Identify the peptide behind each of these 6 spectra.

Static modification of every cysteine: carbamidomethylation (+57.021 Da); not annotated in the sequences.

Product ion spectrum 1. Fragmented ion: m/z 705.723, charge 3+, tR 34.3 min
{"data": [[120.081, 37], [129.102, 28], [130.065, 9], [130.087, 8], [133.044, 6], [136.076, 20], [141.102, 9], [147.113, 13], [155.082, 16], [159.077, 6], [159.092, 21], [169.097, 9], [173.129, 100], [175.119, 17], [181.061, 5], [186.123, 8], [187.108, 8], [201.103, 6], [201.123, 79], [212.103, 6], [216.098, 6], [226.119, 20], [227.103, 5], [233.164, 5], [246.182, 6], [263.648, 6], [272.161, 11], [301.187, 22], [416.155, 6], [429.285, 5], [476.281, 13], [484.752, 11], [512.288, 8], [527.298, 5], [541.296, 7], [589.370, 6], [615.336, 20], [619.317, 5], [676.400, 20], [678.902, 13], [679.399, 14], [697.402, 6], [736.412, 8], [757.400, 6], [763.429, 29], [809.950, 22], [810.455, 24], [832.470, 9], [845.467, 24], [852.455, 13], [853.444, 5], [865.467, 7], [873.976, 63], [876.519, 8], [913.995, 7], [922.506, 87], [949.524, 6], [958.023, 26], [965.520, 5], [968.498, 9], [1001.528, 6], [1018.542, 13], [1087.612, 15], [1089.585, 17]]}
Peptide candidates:
* SIAPGAFDRLPNLSSLTLSR, 99%
Bonds covered: 14 of 19 | Neutral mass: 2114.147 Da
Assignments:
ion	m/z
a_2	173.129
y_17^2	922.506
b_2	201.123
y_16^2	873.976
immonium F	120.081
y_7	763.429
y_18^2	958.023
y_14^2+i	810.455
y_15^2	845.467
y_14^2	809.950
APG internal	226.119
y_17^3	615.336
y_6	676.400
y_1	175.119
PG internal	155.082
y_10	1087.612
y_12^2+i	679.399
y_4	476.281
y_12^2	678.902
b_3	272.161
AP internal	169.097
AP-CO internal	141.102
y_13^2	736.412
y_8	876.519
y_16-NH3^2	865.467
y_17-NH3^2	913.995
PN internal	212.103
y_5	589.370

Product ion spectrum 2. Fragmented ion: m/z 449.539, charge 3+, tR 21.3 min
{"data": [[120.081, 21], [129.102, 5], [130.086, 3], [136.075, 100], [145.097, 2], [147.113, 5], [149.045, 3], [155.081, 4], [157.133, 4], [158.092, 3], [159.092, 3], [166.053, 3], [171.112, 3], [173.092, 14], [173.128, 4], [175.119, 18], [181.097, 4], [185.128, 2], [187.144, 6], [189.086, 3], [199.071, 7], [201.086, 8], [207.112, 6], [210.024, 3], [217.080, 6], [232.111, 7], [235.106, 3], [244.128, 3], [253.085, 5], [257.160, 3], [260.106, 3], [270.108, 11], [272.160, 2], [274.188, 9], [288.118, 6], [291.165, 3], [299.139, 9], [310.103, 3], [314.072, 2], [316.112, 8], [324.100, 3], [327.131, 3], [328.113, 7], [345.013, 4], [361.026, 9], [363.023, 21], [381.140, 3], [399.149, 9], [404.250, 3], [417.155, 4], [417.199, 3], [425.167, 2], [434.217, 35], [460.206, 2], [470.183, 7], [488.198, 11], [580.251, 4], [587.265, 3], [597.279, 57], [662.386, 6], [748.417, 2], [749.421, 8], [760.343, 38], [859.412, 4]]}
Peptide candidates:
* AEDTAVYYCVR, 99%
Bonds covered: 9 of 10 | Neutral mass: 1345.595 Da
Assignments:
ion	m/z
immonium Y	136.075
y_4	597.279
y_5	760.343
y_3	434.217
y_1	175.119
a_2	173.092
b_5	488.198
y_2	274.188
b_4-H2O	399.149
y_4^2	299.139
b_2	201.086
b_3	316.112
DT-H2O internal	199.071
b_5-H2O	470.183
CV-CO internal	232.111
DT internal	217.080
a_3	288.118
b_4	417.155
y_6	859.412
y_4-NH3	580.251
YY internal	327.131
y_2-NH3	257.160
y_1-NH3	158.092
DT-CO internal	189.086
AV internal	171.112
b_6	587.265
YC internal	324.100
CV internal	260.106
TAV internal	272.160
a_5	460.206

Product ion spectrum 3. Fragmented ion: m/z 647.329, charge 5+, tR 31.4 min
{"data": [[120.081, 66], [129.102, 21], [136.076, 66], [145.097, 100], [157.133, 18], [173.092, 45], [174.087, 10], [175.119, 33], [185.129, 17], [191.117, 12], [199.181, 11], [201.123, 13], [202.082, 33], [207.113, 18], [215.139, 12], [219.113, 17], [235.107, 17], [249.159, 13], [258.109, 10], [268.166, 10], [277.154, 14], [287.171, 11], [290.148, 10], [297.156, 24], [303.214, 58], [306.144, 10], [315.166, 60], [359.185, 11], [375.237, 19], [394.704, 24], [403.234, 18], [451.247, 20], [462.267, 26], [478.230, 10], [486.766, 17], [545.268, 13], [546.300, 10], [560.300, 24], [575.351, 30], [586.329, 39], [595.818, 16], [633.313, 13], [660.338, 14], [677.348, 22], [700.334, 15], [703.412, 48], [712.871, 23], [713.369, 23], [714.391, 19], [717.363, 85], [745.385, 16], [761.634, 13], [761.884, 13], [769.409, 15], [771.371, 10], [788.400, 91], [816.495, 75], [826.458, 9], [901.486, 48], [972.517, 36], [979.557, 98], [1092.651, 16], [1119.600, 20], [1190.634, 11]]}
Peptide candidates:
* TAQEGDHGSHVYTKALLAYAFALAGNQDKR, 90%
Bonds covered: 14 of 29 | Neutral mass: 3231.609 Da
Assignments:
ion	m/z
a_2	145.097
y_7	788.400
y_6	717.363
immonium F	120.081
immonium Y	136.076
y_2	303.214
y_8	901.486
b_2	173.092
y_9	972.517
y_1	175.119
y_10^2	560.300
y_7^2	394.704
y_13^2+i	713.369
y_13^2	712.871
y_12^2	677.348
y_8^2	451.247
y_10	1119.600
AY-CO internal	207.113
AL-CO internal	157.133
AFAL internal	403.234
AF internal	219.113
y_9^2	486.766
AY internal	235.107
AL internal	185.129
y_11^2	595.818
y_14^2	769.409
y_6-NH3	700.334
y_5	660.338
AF-CO internal	191.117
y_6^2	359.185
y_11	1190.634
QE internal	258.109
y_7-NH3	771.371
AYA internal	306.144
AFA internal	290.148
y_4	546.300

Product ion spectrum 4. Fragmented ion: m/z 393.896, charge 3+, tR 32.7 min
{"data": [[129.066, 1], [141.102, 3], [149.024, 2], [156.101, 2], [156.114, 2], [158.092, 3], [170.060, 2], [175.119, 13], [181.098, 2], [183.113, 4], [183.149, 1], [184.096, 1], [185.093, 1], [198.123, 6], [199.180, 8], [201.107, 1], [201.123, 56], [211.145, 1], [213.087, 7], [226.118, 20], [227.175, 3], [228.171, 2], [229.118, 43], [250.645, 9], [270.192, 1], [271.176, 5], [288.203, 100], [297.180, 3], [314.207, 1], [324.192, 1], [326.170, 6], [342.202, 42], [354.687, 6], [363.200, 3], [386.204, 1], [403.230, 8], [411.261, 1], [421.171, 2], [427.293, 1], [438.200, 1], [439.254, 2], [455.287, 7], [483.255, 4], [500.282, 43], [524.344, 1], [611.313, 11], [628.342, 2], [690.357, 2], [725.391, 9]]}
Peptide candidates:
* DLLLPQPDLR, 99%
Bonds covered: 8 of 9 | Neutral mass: 1178.666 Da
Assignments:
ion	m/z
y_2	288.203
a_2	201.123
y_4	500.282
b_2	229.118
b_3	342.202
PQ internal	226.118
y_1	175.119
y_5-NH3	611.313
y_6	725.391
y_4^2	250.645
LL-CO internal	199.180
y_3	403.230
PD internal	213.087
b_4	455.287
PQ-CO internal	198.123
y_6-NH3^2	354.687
PDL internal	326.170
y_2-NH3	271.176
y_4-NH3	483.255
LL internal	227.175
y_6^2	363.200
y_1-NH3	158.092
y_5	628.342
a_3	314.207
y_3-NH3	386.204
PD-CO internal	185.093
b_3-H2O	324.192
a_4	427.293
LP-CO internal	183.149
LP internal	211.145
PQPD internal	438.200
y_2-H2O	270.192

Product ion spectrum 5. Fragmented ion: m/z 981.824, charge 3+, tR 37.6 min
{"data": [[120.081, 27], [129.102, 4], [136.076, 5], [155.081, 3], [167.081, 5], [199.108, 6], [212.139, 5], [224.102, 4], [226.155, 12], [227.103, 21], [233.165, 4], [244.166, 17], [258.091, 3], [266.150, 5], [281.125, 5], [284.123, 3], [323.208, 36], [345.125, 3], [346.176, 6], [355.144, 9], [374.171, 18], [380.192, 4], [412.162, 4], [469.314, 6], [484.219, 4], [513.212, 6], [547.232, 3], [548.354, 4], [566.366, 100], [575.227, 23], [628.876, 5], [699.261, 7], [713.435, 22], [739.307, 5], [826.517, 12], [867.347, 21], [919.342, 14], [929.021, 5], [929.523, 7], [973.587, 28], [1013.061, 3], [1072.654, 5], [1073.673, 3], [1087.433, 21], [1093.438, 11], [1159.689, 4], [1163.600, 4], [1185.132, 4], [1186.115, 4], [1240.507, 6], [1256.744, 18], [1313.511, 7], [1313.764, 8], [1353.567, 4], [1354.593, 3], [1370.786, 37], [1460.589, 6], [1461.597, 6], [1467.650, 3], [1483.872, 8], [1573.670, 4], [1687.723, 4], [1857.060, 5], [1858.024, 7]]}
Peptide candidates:
* YGPPCPSCPAPEFLGGPSVFLFPPKPK, 99%
Bonds covered: 15 of 26 | Neutral mass: 2942.450 Da
Assignments:
ion	m/z
y_5	566.366
y_13	1370.786
PPK internal	323.208
y_8	973.587
immonium F	120.081
b_5	575.227
y_6	713.435
b_10	1087.433
PE internal	227.103
PEF internal	374.171
y_11	1256.744
y_2	244.166
b_8	919.342
y_2-H2O	226.155
y_7	826.517
PPC internal	355.144
y_12	1313.764
y_14	1483.872
y_17^2+i	929.523
PPCPSC internal	699.261
PSCPA internal	513.212
y_4	469.314
PE-CO internal	199.108
b_13+i	1461.597
b_13	1460.589
y_9	1072.654
PAP internal	266.150
y_17^2	929.021
immonium Y	136.076
y_11^2	628.876
y_10	1159.689
y_1-H2O	129.102
b_14	1573.670
y_22^2	1185.132
b_16	1687.723
GPPC internal	412.162
PC internal	258.091
CPS internal	345.125
GP internal	155.081
a_5	547.232
y_19^2	1013.061

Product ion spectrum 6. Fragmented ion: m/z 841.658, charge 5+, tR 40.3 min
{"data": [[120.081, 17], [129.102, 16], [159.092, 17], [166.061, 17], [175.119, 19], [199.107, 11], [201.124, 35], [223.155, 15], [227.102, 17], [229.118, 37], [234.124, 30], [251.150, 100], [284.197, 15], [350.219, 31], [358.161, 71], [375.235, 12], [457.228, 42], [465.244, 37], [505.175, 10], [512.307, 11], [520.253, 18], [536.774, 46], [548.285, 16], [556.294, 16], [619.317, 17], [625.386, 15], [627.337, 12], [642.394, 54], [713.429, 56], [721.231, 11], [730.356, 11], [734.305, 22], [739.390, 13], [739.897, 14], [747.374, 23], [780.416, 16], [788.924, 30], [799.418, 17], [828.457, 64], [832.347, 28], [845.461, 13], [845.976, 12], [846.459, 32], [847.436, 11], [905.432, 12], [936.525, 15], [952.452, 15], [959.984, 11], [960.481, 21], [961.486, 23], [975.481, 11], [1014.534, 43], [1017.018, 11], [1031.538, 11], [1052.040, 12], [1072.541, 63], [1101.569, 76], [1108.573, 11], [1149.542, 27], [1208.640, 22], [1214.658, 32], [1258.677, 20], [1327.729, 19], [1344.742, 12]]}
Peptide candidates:
* LHVDPENFKLLGNVLVTVLAIHFGKEFTPEVQASWQK, 90%
Bonds covered: 17 of 36 | Neutral mass: 4203.254 Da
Assignments:
ion	m/z
b_2	251.150
y_9	1072.541
y_9^2	536.774
b_4	465.244
y_7	846.459
b_3	350.219
b_14^2	788.924
y_6	747.374
y_21^2	1208.640
y_16^2+i	960.481
immonium W	159.092
y_5	619.317
immonium F	120.081
b_14-NH3^2	780.416
y_1-H2O	129.102
y_4	548.285
b_8	952.452
LLG internal	284.197
a_2	223.155
b_17-H2O^2	936.525
b_13^2+i	739.897
b_15^2	845.461
b_13^2	739.390
y_18^2	1052.040
y_19^2	1108.573
y_16^2	959.984
y_6-NH3	730.356
y_8	975.481

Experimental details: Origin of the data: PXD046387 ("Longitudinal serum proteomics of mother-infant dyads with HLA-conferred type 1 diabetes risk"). Derived from Homo sapiens. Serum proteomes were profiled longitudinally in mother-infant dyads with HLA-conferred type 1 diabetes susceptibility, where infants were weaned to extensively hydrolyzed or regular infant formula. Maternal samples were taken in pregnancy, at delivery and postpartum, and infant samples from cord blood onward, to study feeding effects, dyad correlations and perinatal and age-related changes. Serum diluted in 8 M urea, reduced (DTT), alkylated (IAA), trypsin digested, SepPak desalted; 500 ng on EASY-nLC 1200 with 40 cm C18 column, Q Exactive HF, data-dependent top-15 HCD. Digest: trypsin. These are HCD spectra acquired on Q Exactive HF.